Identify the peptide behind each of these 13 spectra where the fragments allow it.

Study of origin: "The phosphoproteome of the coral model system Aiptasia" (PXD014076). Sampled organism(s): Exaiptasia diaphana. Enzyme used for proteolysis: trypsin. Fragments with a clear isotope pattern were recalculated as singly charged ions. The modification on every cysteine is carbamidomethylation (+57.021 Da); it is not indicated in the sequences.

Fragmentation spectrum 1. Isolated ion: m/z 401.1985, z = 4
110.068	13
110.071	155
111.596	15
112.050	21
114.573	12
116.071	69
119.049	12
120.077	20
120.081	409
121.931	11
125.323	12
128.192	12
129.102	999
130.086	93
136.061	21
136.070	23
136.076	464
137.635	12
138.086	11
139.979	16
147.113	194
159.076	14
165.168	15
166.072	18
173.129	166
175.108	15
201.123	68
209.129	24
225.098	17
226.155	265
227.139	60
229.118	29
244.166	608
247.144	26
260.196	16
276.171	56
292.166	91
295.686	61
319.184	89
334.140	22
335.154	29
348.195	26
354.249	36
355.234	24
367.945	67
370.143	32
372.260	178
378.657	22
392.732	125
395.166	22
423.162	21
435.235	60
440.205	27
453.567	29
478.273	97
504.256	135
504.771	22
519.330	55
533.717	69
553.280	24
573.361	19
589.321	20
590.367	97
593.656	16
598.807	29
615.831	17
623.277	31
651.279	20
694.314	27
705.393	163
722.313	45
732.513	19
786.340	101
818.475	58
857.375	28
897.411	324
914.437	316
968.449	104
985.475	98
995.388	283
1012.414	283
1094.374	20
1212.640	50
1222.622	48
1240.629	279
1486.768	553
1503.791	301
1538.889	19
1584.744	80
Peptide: KYS(ph)TSHLDAFKPK
Assignment confidence: favoured
Could also be: KYSTS(ph)HLDAFKPK (outside chance); KYST(ph)SHLDAFKPK (outside chance)
Assigned peaks, taking the likeliest candidate:
ion	m/z
immonium H	110.071
immonium F	120.081
y1-18	129.102
y1-17	130.086
immonium Y	136.076
y1	147.113
int. LD-28	201.123
int. SH	225.098
y2-18	226.155
y2-17	227.139
int. LD	229.118
y2	244.166
int. FK	276.171
b2	292.166
y5^2	295.686
y8^3	319.184
int. DAF	334.140
y9^3	348.195
y3-18	354.249
y3-17	355.234
y3	372.260
y8^2	478.273
y4	519.330
b9-17^2	533.717
y5	590.367
y6	705.393
y7	818.475
b8-98	914.437
b9-98	985.475
b8-17	995.388
b8	1012.414
y11-98	1212.640

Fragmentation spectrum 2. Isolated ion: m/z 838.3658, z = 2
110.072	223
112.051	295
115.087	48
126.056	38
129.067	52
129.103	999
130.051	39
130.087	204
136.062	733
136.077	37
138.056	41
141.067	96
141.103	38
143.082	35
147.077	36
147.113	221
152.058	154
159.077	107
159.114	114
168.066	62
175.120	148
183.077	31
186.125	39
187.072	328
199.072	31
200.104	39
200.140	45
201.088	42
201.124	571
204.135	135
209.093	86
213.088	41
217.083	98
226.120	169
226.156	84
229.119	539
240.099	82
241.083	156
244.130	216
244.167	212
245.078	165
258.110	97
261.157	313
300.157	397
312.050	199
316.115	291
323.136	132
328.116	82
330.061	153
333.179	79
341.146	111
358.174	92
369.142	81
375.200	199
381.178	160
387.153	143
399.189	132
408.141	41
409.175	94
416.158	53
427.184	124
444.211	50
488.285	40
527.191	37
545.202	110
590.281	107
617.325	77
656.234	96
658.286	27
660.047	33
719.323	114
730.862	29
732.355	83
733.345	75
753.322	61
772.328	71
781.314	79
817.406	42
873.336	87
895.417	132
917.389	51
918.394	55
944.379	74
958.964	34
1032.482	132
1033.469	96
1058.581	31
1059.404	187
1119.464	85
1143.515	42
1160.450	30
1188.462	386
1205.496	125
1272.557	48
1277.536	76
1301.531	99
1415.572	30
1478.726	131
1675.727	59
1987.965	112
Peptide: ADEAQQ(deam)HYDEINNK
Assignment confidence: favoured
Could also be: ADEAQ(deam)QHYDEINNK (outside chance)
Assigned peaks, taking the likeliest candidate:
ion	m/z
immonium H	110.072
y1-18	129.103
y1-17	130.087
immonium Y	136.077
y1	147.113
a2	159.077
b2	187.072
y2-17	244.130
y2	261.157
b3	316.115
y3-17	358.174
b4-18	369.142
y3	375.200
b4	387.153
int. YDE	408.141
int. HYD	416.158
y4	488.285
int. Q(deam)HYD	545.202
y5	617.325
y6	732.355
a7	753.322
b7	781.314
y7	895.417
b8	944.379
y8	1032.482
b9	1059.404
y9-18	1143.515
y10-17	1272.557
b11	1301.531
b12	1415.572
precursor	1675.727

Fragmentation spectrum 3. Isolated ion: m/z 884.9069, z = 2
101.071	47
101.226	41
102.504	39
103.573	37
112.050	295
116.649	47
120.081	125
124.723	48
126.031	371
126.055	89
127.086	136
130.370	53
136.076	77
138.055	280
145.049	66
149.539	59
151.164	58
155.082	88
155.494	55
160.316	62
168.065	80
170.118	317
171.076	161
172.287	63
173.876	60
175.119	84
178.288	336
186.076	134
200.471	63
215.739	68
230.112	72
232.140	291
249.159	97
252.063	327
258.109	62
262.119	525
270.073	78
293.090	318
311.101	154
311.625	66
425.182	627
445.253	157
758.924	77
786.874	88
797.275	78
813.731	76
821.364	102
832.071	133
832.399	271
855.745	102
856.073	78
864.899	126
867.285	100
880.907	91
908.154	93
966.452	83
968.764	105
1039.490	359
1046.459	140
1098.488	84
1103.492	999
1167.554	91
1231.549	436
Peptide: FNYLQGPQM(ox)NN(deam)GNVR
Assignment confidence: probable
Bond coverage: 7 of 14; Residues the ladder does not order: F1-N2, G6-Q8, M9-N11, G12-V14
Assigned peaks:
ion	m/z
immonium Q	101.071
immonium F	120.081
immonium Y	136.076
y1	175.119
b2	262.119
b3	425.182
y4	445.253
y7	821.364
y10-64	1039.490
y10	1103.492
y11-64	1167.554
y11	1231.549

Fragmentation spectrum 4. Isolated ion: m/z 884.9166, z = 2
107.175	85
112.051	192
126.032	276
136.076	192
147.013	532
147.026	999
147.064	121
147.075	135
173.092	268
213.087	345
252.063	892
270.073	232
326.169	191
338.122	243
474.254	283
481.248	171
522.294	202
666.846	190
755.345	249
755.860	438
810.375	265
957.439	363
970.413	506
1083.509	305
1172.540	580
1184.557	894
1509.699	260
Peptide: TASPDITIDITS(ph)PTEK
Assignment confidence: favoured
Could also be: TASPDITIDIT(ph)SPTEK (outside chance)
Assigned peaks, taking the likeliest candidate:
ion	m/z
b2	173.092
int. PDI	326.169
y4	474.254
y13^2	755.345
y8	970.413
y9	1083.509
y10	1184.557
y13	1509.699

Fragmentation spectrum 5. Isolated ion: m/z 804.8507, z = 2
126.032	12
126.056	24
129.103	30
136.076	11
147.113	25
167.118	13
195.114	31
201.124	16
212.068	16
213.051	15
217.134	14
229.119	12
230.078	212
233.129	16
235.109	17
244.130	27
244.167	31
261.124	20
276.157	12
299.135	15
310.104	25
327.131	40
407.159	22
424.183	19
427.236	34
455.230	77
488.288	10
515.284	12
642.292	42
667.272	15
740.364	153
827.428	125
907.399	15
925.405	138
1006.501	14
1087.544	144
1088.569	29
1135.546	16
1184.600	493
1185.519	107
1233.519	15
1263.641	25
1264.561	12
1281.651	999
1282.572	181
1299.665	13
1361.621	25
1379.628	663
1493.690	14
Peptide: DNPPPYPSQGS(ph)LEK
Assignment confidence: probable
Could also be: DNPPPYPS(ph)QGSLEK (outside chance)
Bond coverage: 6 of 13; Residues the ladder does not order: D1-N2, P5-Y6, P7-L12
Assigned peaks, taking the likeliest candidate:
ion	m/z
y1-18	129.103
immonium Y	136.076
y1	147.113
int. PP-28	167.118
int. PP	195.114
b2-18	212.068
b2-17	213.051
b2	230.078
int. PY-28	233.129
int. PY	261.124
y2	276.157
a3	299.135
b3-17	310.104
b3	327.131
b4-17	407.159
b4	424.183
int. PPPY	455.230
y5-98	515.284
b6-17	667.272
y8-98	827.428
y8-18	907.399
y8	925.405
y10-98	1087.544
y11-98	1184.600
y10	1185.519
y11-18	1264.561
y12-98	1281.651
y11	1282.572
y12-18	1361.621
y12	1379.628

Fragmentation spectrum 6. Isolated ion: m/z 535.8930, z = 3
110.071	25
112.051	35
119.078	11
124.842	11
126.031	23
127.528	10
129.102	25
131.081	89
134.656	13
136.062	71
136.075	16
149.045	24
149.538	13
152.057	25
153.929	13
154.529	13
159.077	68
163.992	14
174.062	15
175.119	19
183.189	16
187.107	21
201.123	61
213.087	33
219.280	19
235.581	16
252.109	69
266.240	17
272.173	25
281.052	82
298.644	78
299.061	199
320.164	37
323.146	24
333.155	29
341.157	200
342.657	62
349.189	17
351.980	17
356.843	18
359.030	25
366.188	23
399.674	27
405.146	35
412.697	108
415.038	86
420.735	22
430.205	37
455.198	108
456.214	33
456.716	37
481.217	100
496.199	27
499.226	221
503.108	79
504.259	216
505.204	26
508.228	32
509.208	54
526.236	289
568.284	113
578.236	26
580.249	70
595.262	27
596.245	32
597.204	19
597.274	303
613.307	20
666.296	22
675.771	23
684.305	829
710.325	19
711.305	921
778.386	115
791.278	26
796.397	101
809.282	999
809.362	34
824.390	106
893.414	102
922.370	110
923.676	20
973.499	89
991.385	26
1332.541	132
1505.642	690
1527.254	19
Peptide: GRTDS(ph)PDISAANHNA
Assignment confidence: secure
Bond coverage: 9 of 14; Residues the ladder does not order: G1-D4, H13-A15
Assigned peaks:
ion	m/z
immonium H	110.071
int. SA-28	131.081
int. SA	159.077
int. IS	201.123
int. PD	213.087
int. NH	252.109
b6-98^2	298.644
y3-18	323.146
y3	341.157
y7^2	342.657
b7^2	405.146
b8-98^2	412.697
b4	430.205
y4	455.198
b9-98^2	456.214
y9^2	456.716
b9-18^2	496.199
b5-98	499.226
b9^2	505.204
y5-17	509.208
y5	526.236
y6-17	580.249
b5	597.204
y6	597.274
y7-18	666.296
y7	684.305
b7-98	711.305
b7-18	791.278
b7	809.282
b8-98	824.390
b8	922.370
b9-18	991.385

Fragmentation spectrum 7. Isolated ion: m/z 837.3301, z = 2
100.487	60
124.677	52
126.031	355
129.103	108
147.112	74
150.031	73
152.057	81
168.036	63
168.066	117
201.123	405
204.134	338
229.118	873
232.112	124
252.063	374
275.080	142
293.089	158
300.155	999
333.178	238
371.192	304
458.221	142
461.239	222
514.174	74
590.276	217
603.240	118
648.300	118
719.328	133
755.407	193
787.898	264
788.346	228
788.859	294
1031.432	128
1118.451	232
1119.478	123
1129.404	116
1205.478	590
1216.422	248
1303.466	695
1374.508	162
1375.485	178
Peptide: DLAASSNS(ph)EEEQEGK
Assignment confidence: secure
Bond coverage: 11 of 14; Residues the ladder does not order: D1-L2, N7-E9
Assigned peaks:
ion	m/z
y1-18	129.103
y1	147.112
a2	201.123
y2	204.134
b2	229.118
b3	300.155
y3	333.178
b4	371.192
b5	458.221
y4	461.239
y5	590.276
y6	719.328
precursor-98^2	788.346
y9-98	1031.432
y10-98	1118.451
y9	1129.404
y11-98	1205.478
y10	1216.422
y11	1303.466
y12	1374.508

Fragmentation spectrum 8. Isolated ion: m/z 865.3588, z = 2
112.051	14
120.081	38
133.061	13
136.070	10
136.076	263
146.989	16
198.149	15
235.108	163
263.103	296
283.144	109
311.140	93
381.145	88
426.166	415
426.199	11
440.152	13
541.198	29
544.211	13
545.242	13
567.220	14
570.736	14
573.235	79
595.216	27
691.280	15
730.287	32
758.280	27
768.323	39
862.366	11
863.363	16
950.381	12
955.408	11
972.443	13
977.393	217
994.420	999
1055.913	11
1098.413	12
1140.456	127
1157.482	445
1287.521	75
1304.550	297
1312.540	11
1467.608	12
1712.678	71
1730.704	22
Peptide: DFYFYPENITNGNN with a sodium ion in place of a proton (+21.982 Da); the site is not settled
Assignment confidence: probable
Assigned peaks:
ion	m/z
immonium F	120.081
y1	133.061
immonium Y	136.076
a2	235.108
b2	263.103
int. FY-28	283.144
int. FY	311.140
b3	426.166
a4	545.242
b4	573.235
y9-17	977.393
y9	994.420
b8	1098.413
y10-17	1140.456
y10	1157.482
y11-17	1287.521
y11	1304.550
b10	1312.540
y12	1467.608

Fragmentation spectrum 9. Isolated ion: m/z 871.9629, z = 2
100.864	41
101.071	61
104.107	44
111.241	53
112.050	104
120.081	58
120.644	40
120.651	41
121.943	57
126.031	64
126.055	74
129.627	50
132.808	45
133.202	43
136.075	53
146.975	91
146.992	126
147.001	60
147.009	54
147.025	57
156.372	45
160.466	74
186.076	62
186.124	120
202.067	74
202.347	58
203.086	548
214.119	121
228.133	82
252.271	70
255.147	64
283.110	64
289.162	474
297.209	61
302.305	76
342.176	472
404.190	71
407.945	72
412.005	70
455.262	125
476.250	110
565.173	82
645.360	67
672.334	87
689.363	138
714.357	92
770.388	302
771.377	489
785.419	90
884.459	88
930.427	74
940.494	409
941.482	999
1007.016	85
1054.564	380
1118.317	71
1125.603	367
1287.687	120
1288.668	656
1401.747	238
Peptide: NVQIYAIGLGPNVN(deam)NR
Assignment confidence: secure
Bond coverage: 11 of 15; Residues the ladder does not order: N1-V2, P11-V13, N15-R16
Assigned peaks:
ion	m/z
immonium Q	101.071
immonium Y	136.075
a2	186.124
b2	214.119
int. VQ	228.133
y2	289.162
b3	342.176
y3	404.190
b4	455.262
int. QIYA	476.250
b6-17	672.334
b6	689.363
y6	714.357
y7	771.377
b7-17	785.419
y8	884.459
y9	941.482
y10	1054.564
y11	1125.603
y12	1288.668
y13	1401.747

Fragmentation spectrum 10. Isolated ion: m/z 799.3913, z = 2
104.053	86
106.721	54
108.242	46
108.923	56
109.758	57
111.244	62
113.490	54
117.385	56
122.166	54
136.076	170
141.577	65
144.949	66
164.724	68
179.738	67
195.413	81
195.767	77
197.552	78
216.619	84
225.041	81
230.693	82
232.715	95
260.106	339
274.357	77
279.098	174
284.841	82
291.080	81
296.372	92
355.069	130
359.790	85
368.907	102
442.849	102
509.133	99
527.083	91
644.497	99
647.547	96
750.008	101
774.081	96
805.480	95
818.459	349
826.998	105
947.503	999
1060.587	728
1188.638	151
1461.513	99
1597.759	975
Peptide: YDMQIEDLTTQLK
Assignment confidence: probable
Bond coverage: 5 of 12; Residues the ladder does not order: Y1-D2, D7-K13
Assigned peaks:
ion	m/z
immonium M	104.053
immonium Y	136.076
b2	279.098
y7	818.459
y8	947.503
y9	1060.587
y10	1188.638

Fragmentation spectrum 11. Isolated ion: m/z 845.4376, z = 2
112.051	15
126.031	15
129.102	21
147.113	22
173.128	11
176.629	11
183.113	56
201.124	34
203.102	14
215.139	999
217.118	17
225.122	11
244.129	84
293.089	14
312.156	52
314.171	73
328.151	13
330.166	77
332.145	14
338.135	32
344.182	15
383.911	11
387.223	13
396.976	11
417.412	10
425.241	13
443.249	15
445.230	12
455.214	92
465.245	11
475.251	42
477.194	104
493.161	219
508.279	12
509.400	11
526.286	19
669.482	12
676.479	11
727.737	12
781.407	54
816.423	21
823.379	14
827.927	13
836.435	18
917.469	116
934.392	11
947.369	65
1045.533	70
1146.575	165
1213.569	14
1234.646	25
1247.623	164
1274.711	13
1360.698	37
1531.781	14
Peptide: VTELTTQTNNLQ(deam)QAK
Assignment confidence: uncertain
Could also be: VTELTTQTNNLQQ(deam)AK (uncertain)
Assigned peaks, taking the likeliest candidate:
ion	m/z
y1-18	129.102
y1	147.113
a2	173.128
b2-18	183.113
b2	201.124
b3-18	312.156
b3	330.166
int. TEL	344.182
b4-18	425.241
b4	443.249
int. TELT	445.230
y4	475.251
b5-18	526.286
y7	816.423
precursor-18^2	836.435
y8	917.469
y9	1045.533
y10	1146.575
y11	1247.623
y12	1360.698

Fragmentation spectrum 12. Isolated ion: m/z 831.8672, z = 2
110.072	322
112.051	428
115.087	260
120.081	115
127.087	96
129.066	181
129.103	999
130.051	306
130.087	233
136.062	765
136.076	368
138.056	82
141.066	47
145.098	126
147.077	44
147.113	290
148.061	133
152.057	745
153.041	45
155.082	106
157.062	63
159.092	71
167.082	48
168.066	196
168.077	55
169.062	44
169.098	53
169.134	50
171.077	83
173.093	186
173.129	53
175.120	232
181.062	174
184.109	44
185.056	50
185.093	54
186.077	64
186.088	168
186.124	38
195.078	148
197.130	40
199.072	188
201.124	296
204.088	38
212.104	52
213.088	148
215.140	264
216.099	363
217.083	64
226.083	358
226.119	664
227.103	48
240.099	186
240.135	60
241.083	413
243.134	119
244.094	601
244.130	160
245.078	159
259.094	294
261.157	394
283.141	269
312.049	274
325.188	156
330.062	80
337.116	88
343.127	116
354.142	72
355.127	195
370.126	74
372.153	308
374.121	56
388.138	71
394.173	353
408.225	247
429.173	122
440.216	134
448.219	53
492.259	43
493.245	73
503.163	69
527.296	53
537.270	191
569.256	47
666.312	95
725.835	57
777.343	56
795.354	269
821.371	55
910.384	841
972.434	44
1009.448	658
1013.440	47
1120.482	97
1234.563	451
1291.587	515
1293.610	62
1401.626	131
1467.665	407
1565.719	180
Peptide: NEQGPQVDEEQ(deam)FNK
Assignment confidence: secure
Bond coverage: 12 of 13; Residues the ladder does not order: N1-E2
Assigned peaks:
ion	m/z
immonium F	120.081
y1-18	129.103
y1-17	130.087
y1	147.113
a2	216.099
b2-18	226.083
b2	244.094
y2-17	244.130
y2	261.157
int. QGP	283.141
int. PQV	325.188
b3-18	354.142
b3-17	355.127
int. EEQ(deam)-18	370.126
b3	372.153
int. DEE	374.121
int. EEQ(deam)	388.138
y3	408.225
b4	429.173
int. PQVD	440.216
int. DEEQ(deam)	503.163
y4	537.270
y9^2	569.256
y5	666.312
y6-18	777.343
y6	795.354
y7	910.384
y8	1009.448
y9-17	1120.482
y10	1234.563
y11	1291.587
y12-18	1401.626

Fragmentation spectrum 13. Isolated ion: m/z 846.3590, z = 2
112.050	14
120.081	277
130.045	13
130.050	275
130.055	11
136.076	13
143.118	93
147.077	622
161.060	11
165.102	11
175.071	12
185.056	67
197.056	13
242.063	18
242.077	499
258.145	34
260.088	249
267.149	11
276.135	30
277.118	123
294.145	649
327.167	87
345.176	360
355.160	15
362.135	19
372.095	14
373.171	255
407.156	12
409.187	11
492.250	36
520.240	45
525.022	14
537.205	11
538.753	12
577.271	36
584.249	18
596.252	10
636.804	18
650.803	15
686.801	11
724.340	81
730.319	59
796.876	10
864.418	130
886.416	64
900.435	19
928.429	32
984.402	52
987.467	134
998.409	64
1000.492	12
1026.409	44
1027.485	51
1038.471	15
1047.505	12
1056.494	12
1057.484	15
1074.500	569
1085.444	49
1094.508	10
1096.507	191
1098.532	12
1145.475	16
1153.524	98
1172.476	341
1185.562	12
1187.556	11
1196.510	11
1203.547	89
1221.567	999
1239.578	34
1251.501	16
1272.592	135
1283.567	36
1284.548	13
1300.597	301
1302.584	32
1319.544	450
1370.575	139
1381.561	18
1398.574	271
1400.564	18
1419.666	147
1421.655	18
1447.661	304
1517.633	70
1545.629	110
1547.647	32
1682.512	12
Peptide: DSGIFSTRYS(ph)GFFQ
Assignment confidence: secure
Bond coverage: 10 of 13; Residues the ladder does not order: D1-G3, S10-G11
Assigned peaks:
ion	m/z
immonium F	120.081
y1-17	130.050
immonium Y	136.076
y1	147.077
a2	175.071
b2-18	185.056
b3-18	242.077
int. SGI	258.145
b3	260.088
y2-18	276.135
y2-17	277.118
y2	294.145
a4	345.176
b4-18	355.160
int. S(ph)GF	372.095
b4	373.171
b5	520.240
b11-98^2	577.271
b12-98^2	650.803
b13-98^2	724.340
y6-98	730.319
b8	864.418
y7-98	886.416
y7	984.402
y8-98	987.467
b9	1027.485
y9-98	1074.500
y8	1085.444
b10-98	1096.507
b11-98	1153.524
y9	1172.476
y10-98	1221.567
b11	1251.501
b12-98	1300.597
y10	1319.544
a12	1370.575
b12	1398.574
b13-98	1447.661
b13	1545.629